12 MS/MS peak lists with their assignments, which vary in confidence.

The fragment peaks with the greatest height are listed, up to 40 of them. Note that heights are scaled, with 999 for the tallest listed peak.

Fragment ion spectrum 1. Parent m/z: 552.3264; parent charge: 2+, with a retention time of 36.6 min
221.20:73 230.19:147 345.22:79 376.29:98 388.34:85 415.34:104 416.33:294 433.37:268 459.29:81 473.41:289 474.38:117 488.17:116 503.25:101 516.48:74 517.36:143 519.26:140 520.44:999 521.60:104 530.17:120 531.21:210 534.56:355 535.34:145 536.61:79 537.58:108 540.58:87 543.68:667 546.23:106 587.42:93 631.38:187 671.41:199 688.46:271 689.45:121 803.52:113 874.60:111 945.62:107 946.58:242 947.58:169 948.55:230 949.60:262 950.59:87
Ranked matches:
* [TMT6plex]-AN[Deamidated]GPTGK[TMT6plex] - 98%
What each peak is: 543.68 = p-H2O++ | 534.56 = y_3+ | 416.33 = b_2+ | 473.41 = b_3+ | 688.46 = y_5+ | 433.37 = y_2+ | 671.41 = b_5+ | 631.38 = y_4+ | 517.36 = y_3-NH3+ | 689.45 = y_5+ isotope | 474.38 = b_3+ isotope | 803.52 = y_6+ | 415.34 = y_2-H2O+ | 376.29 = y_1+ | 388.34 = a_2+ | 516.48 = y_3-H2O+

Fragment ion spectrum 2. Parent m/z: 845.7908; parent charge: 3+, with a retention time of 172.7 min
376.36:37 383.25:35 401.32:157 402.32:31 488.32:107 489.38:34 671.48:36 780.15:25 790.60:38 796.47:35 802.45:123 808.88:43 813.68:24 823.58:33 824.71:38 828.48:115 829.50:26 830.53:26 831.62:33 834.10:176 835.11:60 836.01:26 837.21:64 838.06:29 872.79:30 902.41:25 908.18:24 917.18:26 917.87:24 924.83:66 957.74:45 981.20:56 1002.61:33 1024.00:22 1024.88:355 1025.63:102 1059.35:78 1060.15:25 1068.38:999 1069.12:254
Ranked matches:
* [TMT6plex]-WPSAPPHGPPTQPSHQAPGK[TMT6plex] selected as M+3 - 50%
* [TMT6plex]-GDLRLQQVTFEVPTC[Carbamidomethyl]EGK[TMT6plex] - 5%
Different peptides fit this precursor.
What each peak is for the leading candidate: 834.10 = b_14++ | 790.60 = b_13++ | 376.36 = y_1+ | 671.48 = b_4+ | 1002.61 = b_7+

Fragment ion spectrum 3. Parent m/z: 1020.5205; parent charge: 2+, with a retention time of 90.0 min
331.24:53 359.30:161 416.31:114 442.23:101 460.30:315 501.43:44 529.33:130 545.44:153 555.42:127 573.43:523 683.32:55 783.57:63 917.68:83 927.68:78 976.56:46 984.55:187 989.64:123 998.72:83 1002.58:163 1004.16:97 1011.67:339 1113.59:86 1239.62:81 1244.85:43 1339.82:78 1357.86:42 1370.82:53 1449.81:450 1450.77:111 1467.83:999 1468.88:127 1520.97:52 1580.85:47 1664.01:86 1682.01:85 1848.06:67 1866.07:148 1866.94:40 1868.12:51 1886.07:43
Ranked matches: unidentified

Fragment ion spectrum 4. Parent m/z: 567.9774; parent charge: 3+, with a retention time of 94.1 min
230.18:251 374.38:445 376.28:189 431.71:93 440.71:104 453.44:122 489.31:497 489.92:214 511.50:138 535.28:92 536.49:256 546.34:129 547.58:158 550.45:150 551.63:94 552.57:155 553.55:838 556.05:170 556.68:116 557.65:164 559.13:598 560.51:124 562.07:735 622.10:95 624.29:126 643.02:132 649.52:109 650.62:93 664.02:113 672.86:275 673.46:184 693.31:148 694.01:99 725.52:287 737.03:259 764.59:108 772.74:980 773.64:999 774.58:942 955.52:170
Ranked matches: no peptide assigned

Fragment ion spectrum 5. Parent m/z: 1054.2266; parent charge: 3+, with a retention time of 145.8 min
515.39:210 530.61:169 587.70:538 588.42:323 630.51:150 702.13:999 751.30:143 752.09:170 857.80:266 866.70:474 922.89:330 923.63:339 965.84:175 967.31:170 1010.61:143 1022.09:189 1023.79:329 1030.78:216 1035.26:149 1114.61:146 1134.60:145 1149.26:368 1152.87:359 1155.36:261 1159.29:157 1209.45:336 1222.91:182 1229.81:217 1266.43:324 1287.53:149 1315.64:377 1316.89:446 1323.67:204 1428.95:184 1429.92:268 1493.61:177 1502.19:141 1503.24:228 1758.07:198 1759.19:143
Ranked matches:
* [TMT6plex]-LEDK[TMT6plex]DDLDVTELSN[Deamidated]EELLDQLVR - 60%
* [TMT6plex]-LEDK[TMT6plex]DDLDVTELSNEELLDQLVR selected as M+1 - 25%
The extra dalton could be deamidation or an isotope peak.
What each peak is for the leading candidate: 702.13 = b_8++ | 587.70 = b_3+ or b_6++ | 866.70 = b_11++ | 1316.89 = y_11+ | 1209.45 = b_17++ | 922.89 = b_12++ | 1266.43 = b_18++ | 1429.92 = y_12+ | 857.80 = b_11-H2O++ | 1229.81 = y_10+ | 515.39 = y_4+ | 1323.67 = b_19++ | 530.61 = b_5++ | 630.51 = y_5+ | 1114.61 = y_9+ | 1502.19 = b_9+

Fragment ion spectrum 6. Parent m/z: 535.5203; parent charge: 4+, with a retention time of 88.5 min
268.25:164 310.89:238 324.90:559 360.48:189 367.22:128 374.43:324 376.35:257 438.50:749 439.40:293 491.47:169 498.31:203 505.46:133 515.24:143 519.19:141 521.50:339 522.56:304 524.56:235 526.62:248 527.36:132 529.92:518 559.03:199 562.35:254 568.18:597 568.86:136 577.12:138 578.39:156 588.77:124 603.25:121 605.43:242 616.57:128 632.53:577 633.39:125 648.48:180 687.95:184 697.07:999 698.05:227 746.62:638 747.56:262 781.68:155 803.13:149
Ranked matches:
* [TMT6plex]-HAPLVEFEEEESDK[TMT6plex] and a sodium ion in place of a proton (+21.982 Da), position not fixed by the fragments - 90%
What each peak is: 697.07 = y_9++ | 746.62 = y_10++ | 632.53 = y_8++ | 324.90 = b_4++ | 374.43 = b_5++ | 376.35 = y_1+ | 559.03 = y_7++ | 648.48 = b_4+ | 491.47 = y_2+ | 268.25 = b_3++ | 578.39 = y_3+ | 781.68 = b_11++ | 803.13 = y_11++ | 577.12 = b_8++ | 367.22 = b_1+

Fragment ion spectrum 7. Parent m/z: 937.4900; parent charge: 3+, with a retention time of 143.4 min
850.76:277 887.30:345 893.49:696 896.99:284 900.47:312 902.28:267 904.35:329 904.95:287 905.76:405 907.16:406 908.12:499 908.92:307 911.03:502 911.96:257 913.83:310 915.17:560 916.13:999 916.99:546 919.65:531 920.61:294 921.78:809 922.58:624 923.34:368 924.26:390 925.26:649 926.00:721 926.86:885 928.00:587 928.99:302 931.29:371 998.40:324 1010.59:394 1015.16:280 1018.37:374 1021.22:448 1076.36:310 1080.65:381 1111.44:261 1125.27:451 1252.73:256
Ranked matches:
* [TMT6plex]-C[Carbamidomethyl]PTPPMMTLISVGGQHQGVFGLPR selected as M+1 - 60%
What each peak is: 1010.59 = y_9+ | 931.29 = p-H2O+++ | 900.47 = b_15++ | 1111.44 = b_19++ or y_21++ | 1252.73 = y_12+

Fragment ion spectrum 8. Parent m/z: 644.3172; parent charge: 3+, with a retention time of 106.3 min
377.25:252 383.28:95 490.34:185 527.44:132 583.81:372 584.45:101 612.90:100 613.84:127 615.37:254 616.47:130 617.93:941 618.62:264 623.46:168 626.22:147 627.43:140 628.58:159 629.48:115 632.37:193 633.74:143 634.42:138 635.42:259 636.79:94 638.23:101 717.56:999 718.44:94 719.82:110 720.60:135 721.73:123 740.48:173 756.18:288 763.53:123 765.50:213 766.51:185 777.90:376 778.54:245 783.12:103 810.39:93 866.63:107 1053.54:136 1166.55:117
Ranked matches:
* [TMT6plex]-GDQSTDYGIFQIN[Deamidated]SR - 75%
What each peak is: 777.90 = b_12++ | 583.81 = b_9++ | 377.25 = y_3+ | 765.50 = y_6+ | 490.34 = y_4+ | 1053.54 = b_8+ | 527.44 = b_8++ | 1166.55 = b_9+ | 383.28 = y_6++

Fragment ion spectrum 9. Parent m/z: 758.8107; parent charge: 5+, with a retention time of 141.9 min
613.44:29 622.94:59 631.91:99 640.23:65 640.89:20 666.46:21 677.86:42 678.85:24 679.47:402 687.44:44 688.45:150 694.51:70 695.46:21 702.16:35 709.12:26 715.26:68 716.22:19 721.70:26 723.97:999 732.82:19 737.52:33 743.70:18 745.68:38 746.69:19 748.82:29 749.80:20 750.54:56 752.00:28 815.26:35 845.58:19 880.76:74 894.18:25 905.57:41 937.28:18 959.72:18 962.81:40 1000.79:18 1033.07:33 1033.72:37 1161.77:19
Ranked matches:
* [TMT6plex]-IITHPNFNGNTLDNDIMLIK[TMT6plex]LSSPATLNSR with a sodium ion in place of a proton (+21.982 Da) (unlocalised) - 40%
What each peak is: 694.51 = b_4+ | 905.57 = b_6+ | 695.46 = b_4+ isotope

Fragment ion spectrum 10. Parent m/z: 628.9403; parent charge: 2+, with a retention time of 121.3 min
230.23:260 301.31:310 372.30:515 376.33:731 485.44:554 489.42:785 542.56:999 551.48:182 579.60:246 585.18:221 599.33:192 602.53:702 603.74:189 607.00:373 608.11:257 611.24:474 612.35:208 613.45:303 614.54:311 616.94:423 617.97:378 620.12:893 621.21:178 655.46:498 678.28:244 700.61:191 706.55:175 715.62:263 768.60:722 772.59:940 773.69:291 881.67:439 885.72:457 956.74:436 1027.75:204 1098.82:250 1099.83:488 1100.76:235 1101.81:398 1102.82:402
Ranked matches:
* [TMT6plex]-AALGLILK[TMT6plex] - 99%
What each peak is: 542.56 = b_4+ | 772.59 = y_5+ | 620.12 = p-H2O++ | 489.42 = y_2+ | 376.33 = y_1+ | 768.60 = b_6+ | 602.53 = y_3+ | 485.44 = b_3+ | 372.30 = b_2+ | 655.46 = b_5+ | 885.72 = y_6+ | 881.67 = b_7+ | 956.74 = y_7+ | 301.31 = b_1+ | 773.69 = y_5+ isotope | 715.62 = y_4+

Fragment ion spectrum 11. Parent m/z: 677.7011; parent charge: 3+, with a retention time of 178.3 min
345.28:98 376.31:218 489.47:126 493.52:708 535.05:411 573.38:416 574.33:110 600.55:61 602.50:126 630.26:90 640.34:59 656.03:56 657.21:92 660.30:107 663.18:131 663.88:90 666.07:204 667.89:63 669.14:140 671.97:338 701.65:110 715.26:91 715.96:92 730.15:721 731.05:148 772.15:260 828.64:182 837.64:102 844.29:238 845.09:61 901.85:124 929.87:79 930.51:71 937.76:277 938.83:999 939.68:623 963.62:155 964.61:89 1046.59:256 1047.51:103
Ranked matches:
* [TMT6plex]-DLDTVASDMMVLLK[TMT6plex], carrying a sodium ion in place of a proton (+21.982 Da) at an undetermined site - 90%
What each peak is: 730.15 = y_11++ | 573.38 = b_3+ | 535.05 = b_8++ | 671.97 = p-H2O+++ | 772.15 = b_12++ | 844.29 = y_13++ | 376.31 = y_1+ | 666.07 = b_10++ | 828.64 = b_13++ | 963.62 = y_6+ | 489.47 = y_2+ | 602.50 = y_3+ | 701.65 = y_4+ | 574.33 = b_3+ isotope | 345.28 = b_1+ | 715.26 = b_11++ | 630.26 = y_9++ | 964.61 = y_6+ isotope | 600.55 = b_9++

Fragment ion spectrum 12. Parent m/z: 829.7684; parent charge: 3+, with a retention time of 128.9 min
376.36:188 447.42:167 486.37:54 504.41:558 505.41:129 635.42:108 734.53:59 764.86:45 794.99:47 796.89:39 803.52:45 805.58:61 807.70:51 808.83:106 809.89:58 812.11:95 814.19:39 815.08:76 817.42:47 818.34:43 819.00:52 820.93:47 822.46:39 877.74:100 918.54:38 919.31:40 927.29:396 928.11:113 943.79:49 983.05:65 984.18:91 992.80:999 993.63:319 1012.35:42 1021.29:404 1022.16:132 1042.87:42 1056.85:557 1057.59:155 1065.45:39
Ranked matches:
* HLLGDTNYAWPTAEIAVMGAK[TMT6plex] - 90%
What each peak is: 992.80 = b_18++ | 504.41 = y_3+ | 1056.85 = b_20++ | 1021.29 = b_19++ | 927.29 = b_17++ | 376.36 = y_1+ | 447.42 = y_2+ | 505.41 = y_3+ isotope | 635.42 = y_4+ | 877.74 = b_16++ | 805.58 = y_6+ | 734.53 = y_5+ | 486.37 = y_3-H2O+

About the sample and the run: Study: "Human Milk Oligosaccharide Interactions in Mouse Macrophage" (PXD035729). Derived from Mus musculus. Sample conditions: strain: RAW 264.7; material: macrophage cells; extract: streptavidin enrichment of probe-crosslinked proteins. The digesting enzyme was trypsin. Fragmentation used: CID. Fragments were measured at unit resolution, so match them within 0.5 m/z.